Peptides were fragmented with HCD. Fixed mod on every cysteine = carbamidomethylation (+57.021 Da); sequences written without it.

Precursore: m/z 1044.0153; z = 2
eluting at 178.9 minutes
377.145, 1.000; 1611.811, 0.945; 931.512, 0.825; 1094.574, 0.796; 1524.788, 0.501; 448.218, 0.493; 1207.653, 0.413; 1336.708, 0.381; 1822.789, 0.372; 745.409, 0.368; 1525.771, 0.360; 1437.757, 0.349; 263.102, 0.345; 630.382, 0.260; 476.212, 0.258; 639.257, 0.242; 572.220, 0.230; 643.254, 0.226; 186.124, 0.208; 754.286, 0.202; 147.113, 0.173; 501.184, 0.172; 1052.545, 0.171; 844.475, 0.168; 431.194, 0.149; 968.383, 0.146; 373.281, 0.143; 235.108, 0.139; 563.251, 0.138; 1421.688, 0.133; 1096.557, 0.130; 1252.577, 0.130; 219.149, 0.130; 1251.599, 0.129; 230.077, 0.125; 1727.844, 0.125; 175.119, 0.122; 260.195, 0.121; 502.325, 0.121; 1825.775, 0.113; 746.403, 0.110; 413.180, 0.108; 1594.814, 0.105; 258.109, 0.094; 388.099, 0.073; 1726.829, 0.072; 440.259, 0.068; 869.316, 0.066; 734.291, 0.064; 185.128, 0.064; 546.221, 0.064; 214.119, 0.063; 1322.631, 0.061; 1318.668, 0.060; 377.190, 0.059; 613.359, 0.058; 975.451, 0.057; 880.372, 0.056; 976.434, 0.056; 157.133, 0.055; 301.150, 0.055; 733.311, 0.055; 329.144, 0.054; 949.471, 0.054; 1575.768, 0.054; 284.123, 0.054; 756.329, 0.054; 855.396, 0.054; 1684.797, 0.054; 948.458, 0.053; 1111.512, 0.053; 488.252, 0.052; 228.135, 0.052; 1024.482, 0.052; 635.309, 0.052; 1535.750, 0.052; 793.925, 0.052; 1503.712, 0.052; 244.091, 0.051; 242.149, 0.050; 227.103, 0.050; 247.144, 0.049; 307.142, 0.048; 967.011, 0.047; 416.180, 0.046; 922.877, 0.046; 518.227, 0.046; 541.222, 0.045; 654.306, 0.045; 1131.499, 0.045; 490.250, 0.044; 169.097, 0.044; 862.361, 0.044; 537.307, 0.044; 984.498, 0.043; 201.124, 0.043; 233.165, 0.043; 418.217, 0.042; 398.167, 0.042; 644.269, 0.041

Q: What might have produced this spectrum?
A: FDNVSSTELYSVDQELLK
ID confidence: 99%

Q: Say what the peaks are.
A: 147.113: y1 | 260.195: y2 | 373.281: y3 | 502.325: y4 | 630.382: y5 | 745.409: y6 | 844.475: y7 | 931.512: y8 | 1094.574: y9 | 1207.653: y10 | 1336.708: y11 | 1437.757: y12 | 1524.788: y13 | 1611.811: y14 | 263.102: b2 | 377.145: b3 | 476.212: b4 | 563.251: b5 | 880.372: b8 | 613.359: y5-NH3 | 1318.668: y11-H2O | 1594.814: y14-NH3 | 546.221: b5-NH3 | 733.311: b7-H2O | 734.291: b7-NH3 | 862.361: b8-H2O | 975.451: b9-H2O | 976.434: b9-NH3 | 235.108: a2 | 448.218: a4 | 186.124: internal NV-CO | 214.119: internal NV | 230.077: internal DN | 244.091: internal DQ | 258.109: internal QE | 301.150: internal NVS | 329.144: internal DNV | 416.180: internal DNVS

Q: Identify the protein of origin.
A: La-related protein 1 (LARP1, Q6PKG0), residues 387 to 404.

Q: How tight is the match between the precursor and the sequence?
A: The calculated m/z is 1044.0126, so the error is +2.6 ppm.

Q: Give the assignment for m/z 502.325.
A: What appears at m/z 502.325 is y4, namely the last 4 residues (ELLK), charge 1+.

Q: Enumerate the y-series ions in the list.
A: y1, y2, y3, y4, y5, y6, y7, y8, y9, y10, y11, y12, y13 and y14.